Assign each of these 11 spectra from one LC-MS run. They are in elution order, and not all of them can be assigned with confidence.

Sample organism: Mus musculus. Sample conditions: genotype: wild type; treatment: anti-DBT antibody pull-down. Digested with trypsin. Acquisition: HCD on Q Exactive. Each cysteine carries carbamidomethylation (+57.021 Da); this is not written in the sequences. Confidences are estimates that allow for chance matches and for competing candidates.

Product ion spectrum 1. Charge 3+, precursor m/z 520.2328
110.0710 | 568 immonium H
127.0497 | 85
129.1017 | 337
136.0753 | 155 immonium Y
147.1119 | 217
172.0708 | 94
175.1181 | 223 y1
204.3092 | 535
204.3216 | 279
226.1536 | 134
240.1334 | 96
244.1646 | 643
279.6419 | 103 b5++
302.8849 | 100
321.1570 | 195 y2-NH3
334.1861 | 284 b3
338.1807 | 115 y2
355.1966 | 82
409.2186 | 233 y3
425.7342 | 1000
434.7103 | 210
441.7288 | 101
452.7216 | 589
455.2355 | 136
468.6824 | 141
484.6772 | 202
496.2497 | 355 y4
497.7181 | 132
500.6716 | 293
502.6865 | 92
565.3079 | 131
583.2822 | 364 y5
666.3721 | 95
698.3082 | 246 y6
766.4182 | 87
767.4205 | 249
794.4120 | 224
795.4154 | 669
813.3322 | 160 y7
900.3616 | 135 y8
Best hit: [Delta:H(2)C(2)]-IGHHSTSDDSSAYR
Confidence: 0.85

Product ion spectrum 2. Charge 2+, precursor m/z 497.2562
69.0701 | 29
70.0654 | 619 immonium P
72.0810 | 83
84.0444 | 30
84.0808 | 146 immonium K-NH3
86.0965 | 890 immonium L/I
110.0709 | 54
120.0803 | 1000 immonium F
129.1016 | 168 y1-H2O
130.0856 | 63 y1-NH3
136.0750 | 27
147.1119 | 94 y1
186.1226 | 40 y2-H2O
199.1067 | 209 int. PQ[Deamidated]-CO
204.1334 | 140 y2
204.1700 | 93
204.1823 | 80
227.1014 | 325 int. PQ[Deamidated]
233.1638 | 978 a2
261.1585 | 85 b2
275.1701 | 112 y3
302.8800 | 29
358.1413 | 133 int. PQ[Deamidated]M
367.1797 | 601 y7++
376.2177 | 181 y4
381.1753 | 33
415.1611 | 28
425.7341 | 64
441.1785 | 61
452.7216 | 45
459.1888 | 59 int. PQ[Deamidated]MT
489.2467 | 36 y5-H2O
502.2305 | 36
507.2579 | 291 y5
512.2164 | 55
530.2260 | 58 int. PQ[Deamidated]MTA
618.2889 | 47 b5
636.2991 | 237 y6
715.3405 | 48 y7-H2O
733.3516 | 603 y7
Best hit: FIPQ[Deamidated]MTAGK
Confidence: 0.99

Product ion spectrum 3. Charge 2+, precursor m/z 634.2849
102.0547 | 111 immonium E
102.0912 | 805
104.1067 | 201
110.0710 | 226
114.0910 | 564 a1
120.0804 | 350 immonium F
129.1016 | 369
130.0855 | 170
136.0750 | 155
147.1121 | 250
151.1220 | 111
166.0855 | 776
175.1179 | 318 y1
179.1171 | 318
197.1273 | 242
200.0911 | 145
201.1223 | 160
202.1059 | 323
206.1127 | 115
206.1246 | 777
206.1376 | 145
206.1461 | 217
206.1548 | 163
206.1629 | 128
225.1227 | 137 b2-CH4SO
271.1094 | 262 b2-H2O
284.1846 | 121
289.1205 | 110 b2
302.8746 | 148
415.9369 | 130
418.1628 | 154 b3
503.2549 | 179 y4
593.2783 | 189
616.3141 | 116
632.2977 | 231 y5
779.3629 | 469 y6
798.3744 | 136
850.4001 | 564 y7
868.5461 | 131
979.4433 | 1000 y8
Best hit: [Acetyl]-VM[Oxidation]EAFEQAER
Confidence: 0.90

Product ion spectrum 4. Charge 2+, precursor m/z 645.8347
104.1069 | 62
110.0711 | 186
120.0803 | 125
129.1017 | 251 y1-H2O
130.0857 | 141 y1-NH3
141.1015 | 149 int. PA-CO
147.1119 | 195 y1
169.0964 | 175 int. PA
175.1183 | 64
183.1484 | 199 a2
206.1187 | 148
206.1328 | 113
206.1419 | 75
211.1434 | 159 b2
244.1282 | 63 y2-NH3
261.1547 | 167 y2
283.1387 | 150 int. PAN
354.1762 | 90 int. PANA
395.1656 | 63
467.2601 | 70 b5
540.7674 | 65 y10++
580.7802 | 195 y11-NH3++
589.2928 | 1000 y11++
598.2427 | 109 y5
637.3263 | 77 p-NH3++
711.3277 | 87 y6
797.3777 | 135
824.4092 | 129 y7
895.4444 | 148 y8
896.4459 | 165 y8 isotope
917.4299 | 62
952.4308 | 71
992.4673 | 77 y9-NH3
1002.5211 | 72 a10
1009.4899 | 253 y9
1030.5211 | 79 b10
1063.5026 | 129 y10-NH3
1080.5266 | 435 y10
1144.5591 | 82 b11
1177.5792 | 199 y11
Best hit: LPANALLGEENK + a sodium ion in place of a proton (+21.982 Da) (site open)
Confidence: 0.90

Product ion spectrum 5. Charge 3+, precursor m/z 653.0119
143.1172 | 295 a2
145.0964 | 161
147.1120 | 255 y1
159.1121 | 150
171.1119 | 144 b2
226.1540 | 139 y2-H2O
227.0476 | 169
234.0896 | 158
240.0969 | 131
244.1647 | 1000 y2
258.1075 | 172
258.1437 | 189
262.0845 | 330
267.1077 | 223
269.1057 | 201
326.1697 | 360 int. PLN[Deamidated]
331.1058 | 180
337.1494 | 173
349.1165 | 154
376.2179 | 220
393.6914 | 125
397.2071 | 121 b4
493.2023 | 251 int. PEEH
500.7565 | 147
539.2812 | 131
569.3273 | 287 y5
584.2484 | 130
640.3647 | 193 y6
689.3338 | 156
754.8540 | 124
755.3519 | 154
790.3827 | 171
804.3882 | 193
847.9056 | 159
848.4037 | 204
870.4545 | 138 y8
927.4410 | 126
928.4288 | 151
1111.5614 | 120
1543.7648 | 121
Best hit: VAPEEHPTLLTEAPLN[Deamidated]PK
Confidence: 0.90

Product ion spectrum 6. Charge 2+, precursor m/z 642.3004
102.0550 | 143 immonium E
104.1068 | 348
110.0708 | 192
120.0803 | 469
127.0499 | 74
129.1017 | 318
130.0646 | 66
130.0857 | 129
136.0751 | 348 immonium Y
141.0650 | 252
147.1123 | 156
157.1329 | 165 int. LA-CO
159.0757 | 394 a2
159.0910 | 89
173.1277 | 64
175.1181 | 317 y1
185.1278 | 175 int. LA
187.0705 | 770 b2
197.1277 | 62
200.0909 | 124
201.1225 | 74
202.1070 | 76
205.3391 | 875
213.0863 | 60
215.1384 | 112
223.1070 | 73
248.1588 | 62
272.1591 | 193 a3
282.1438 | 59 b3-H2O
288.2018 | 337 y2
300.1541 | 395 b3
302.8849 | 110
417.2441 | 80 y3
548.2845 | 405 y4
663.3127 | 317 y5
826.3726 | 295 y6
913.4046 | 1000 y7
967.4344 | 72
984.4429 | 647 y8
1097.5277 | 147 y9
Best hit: GELASYDMQ[Deamidated]LR
Confidence: 0.99

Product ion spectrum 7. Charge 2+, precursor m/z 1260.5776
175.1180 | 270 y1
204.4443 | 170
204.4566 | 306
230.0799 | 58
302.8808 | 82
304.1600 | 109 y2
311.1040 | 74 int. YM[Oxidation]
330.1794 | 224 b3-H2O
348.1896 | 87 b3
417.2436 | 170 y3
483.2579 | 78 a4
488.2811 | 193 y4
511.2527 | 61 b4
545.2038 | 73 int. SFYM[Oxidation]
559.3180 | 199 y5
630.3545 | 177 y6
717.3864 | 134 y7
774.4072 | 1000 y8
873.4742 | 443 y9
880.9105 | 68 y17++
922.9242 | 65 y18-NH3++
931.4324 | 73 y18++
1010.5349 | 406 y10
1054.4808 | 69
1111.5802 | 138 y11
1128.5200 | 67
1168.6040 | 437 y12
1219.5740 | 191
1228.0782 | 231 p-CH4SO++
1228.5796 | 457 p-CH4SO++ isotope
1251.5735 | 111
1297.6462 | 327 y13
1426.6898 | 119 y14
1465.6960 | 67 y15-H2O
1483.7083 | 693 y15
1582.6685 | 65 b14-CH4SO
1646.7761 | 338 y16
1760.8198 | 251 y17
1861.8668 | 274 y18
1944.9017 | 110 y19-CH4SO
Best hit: ISFYM[Oxidation]TNYGEEGTHVGSAAALER via the M+1 peak
Confidence: 0.99

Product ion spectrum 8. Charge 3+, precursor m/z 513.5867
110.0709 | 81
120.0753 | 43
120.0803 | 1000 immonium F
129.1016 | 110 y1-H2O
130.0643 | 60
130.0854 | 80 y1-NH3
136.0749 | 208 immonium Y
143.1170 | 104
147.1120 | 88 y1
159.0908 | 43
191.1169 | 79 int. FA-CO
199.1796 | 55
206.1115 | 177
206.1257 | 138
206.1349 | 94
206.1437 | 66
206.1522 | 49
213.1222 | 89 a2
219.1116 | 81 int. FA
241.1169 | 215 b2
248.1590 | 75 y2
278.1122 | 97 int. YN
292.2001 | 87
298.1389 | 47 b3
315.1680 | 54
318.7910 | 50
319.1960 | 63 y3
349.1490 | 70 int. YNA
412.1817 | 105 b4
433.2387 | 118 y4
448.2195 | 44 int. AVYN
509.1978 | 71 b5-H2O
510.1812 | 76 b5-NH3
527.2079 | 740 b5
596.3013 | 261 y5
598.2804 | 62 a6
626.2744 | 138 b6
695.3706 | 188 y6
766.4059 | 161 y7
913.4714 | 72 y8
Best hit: [Delta:H(2)C(2)]-VDGNDVFAVYNATK
Confidence: 0.85

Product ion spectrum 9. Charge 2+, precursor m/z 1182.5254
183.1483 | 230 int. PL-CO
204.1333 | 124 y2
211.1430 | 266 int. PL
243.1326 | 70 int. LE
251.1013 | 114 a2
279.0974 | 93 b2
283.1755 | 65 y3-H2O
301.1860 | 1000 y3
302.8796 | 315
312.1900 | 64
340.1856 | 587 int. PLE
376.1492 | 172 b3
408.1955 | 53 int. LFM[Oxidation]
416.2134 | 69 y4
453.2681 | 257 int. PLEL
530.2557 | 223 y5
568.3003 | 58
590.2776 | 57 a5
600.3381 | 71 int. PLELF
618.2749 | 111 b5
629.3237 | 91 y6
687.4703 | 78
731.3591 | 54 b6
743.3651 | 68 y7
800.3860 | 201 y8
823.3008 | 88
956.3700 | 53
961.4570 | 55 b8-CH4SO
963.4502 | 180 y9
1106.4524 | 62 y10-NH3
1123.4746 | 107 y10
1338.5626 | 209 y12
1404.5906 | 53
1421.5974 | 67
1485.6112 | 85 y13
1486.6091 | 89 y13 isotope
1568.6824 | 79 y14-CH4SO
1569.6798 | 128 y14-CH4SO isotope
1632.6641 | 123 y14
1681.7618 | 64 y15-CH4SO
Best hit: DYPLELFM[Oxidation]SQCYGNVNDPGK via the M+1 peak
Confidence: 0.90

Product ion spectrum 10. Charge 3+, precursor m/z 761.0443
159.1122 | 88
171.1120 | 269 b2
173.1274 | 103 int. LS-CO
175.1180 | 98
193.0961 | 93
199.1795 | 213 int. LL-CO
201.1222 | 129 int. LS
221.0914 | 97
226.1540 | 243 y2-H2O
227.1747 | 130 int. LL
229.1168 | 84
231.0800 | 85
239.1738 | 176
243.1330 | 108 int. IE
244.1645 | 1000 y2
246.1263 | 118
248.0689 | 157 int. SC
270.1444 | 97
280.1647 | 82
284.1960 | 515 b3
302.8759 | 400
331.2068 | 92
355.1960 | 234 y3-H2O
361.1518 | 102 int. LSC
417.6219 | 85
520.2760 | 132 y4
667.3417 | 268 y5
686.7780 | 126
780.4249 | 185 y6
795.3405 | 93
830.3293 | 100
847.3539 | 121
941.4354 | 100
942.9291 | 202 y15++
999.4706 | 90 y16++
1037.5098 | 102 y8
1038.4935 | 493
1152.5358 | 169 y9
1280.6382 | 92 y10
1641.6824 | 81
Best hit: GLLLSCIEDKN[Deamidated]PCIFFEPK
Confidence: 0.80

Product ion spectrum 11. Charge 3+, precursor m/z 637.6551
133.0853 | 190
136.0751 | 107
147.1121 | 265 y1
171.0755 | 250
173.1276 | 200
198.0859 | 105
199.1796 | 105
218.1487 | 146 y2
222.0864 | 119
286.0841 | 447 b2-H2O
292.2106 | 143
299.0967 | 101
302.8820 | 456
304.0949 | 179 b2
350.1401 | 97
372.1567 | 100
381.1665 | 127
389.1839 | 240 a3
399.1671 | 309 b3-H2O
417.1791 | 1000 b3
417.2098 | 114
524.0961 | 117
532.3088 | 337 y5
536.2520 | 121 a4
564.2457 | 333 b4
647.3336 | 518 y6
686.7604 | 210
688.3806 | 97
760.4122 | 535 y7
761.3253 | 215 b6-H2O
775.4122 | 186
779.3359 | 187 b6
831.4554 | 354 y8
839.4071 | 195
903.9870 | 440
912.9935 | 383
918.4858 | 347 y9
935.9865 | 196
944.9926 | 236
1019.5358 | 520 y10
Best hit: [Acetyl]-M[Oxidation]NLFQSITSALDNSLAK
Confidence: 0.85